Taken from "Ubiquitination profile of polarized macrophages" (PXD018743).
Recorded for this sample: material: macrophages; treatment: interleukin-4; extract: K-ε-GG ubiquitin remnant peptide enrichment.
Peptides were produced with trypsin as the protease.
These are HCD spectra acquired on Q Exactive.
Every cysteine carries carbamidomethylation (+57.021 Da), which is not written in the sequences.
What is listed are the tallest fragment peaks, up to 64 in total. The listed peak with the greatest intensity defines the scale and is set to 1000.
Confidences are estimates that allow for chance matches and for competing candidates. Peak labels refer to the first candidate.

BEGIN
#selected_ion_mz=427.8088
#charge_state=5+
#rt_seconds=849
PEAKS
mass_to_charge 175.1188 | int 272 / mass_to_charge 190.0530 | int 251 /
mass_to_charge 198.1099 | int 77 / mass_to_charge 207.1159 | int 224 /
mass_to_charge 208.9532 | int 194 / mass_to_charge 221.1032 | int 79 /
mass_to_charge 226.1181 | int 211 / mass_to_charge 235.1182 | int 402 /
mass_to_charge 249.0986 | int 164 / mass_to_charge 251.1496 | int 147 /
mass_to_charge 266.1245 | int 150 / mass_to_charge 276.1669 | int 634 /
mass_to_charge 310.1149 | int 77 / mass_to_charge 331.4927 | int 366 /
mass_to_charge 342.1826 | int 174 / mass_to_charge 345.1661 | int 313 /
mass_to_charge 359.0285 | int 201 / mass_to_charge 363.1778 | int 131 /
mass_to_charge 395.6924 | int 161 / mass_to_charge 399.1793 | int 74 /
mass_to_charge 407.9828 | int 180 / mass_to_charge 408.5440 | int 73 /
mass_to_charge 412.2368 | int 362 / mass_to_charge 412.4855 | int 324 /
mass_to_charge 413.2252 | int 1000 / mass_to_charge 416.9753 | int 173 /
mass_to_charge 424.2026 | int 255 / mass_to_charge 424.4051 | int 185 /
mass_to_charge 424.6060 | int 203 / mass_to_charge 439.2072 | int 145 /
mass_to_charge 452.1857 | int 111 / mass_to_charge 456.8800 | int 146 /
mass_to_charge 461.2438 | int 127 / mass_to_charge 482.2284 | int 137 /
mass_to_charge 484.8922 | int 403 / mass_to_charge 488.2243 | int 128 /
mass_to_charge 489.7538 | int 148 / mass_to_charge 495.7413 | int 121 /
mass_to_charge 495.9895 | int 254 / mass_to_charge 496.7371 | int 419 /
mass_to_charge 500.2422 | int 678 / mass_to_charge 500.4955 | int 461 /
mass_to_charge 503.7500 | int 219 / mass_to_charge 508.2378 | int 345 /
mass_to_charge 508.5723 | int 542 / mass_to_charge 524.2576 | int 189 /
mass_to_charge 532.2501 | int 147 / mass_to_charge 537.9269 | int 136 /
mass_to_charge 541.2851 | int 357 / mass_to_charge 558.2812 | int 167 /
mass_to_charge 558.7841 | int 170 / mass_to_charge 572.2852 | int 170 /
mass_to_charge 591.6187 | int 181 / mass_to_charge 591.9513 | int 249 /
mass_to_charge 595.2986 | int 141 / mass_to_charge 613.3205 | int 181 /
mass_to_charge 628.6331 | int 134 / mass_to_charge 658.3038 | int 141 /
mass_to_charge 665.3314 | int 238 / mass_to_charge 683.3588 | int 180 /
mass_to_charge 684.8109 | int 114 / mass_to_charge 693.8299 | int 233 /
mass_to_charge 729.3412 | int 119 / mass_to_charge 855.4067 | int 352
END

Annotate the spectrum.
y1 +R at 175.1188; y2 +T at 276.1669; y3 +H at 413.2252; y3++ at 207.1159; y4 +Q at 541.2851; y6 +AA at 683.3588; y6++ at 342.1826; y8 +GD at 855.4067; y9++ +H at 496.7371; y9+++ at 331.4927; y13+++ at 508.2378; y15+++ +HL at 591.6187; b2 +HP at 235.1182; b3 +Q at 363.1778; b5 +HL at 613.3205; b8++ +HQQ at 503.7500; b9++ +H at 572.2852; b12+++ +HGD at 484.8922; b13+++ +A at 508.5723; b14+++ +A at 532.2501; y3-H2O++ at 198.1099; y4-NH3 at 524.2576; y9-NH3++ at 488.2243; y12-NH3++ at 684.8109; b3-H2O at 345.1661; b4-H2O at 482.2284; p-H2O^5 at 424.2026; p-NH3^5 at 424.4051; internal PQ at 226.1181; internal HL at 251.1496; internal QH at 266.1245; internal HGD at 310.1149; p-NH3^5 M+1 at 424.6060; y15+++ M+1 at 591.9513

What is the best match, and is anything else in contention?
HPQHLHQQHHGDAAQHTR
Certainty: confident

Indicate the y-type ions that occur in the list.
y1, y2, y3, y4, y6, y8, y9, y13 and y15.

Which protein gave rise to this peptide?
Dual E2 ubiquitin-conjugating enzyme/E3 ubiquitin-protein ligase BIRC6 (Birc6, O88738), residues 1062 to 1079.

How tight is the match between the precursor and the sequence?
Error +0.5 ppm vs. calculated m/z 427.8086.

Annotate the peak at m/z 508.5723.
m/z 508.5723, ion b13+++, the first 13 residues (HPQHLHQQHHGDA), charge 3+.